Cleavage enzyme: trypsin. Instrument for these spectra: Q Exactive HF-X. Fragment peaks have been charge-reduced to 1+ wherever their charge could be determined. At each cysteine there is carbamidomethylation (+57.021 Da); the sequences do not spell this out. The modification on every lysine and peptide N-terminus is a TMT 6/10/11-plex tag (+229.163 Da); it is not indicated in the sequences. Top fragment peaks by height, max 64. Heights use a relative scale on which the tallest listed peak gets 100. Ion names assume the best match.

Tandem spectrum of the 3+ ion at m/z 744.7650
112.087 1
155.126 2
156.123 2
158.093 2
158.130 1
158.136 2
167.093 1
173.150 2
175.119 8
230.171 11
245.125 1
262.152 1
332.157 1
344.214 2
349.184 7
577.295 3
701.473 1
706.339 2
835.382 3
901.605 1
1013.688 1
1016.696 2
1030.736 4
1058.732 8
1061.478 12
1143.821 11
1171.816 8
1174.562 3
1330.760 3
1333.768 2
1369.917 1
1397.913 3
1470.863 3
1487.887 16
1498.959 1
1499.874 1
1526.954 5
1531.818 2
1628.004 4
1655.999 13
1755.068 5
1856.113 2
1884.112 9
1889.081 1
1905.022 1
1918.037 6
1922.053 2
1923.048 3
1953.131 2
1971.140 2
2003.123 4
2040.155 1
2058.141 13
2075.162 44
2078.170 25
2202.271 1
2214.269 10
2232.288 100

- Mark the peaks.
  imm R-NH3 at 112.087 | y1-NH3 at 158.093 | y1 at 175.119 | cleaved tag at 230.171 | y2-NH3 at 245.125 | y2 at 262.152 | y3-NH3 at 332.157 | b1 at 344.214 | y3 at 349.184 | y5 at 577.295 | b2 at 701.473 | y6 at 706.339 | y7 at 835.382 | a3 at 1030.736 | b3 at 1058.732 | y9 at 1061.478 | a4 at 1143.821 | b4 at 1171.816 | y10 at 1174.562 | a6 at 1369.917 | b6 at 1397.913 | a7 at 1498.959 | b7 at 1526.954 | y11 at 1531.818 | a8 at 1628.004 | b8 at 1655.999 | b9 at 1755.068 | a10 at 1856.113 | b10 at 1884.112 | y12 at 1889.081 | b11-H2O at 1953.131 | b11 at 1971.140 | b12-H2O at 2040.155 | precursor at 2232.288

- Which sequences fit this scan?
  * NKKLPEEEVESSR [high]

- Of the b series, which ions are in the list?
  b1, b2, b3, b4, b6, b7, b8, b9, b10 and b11.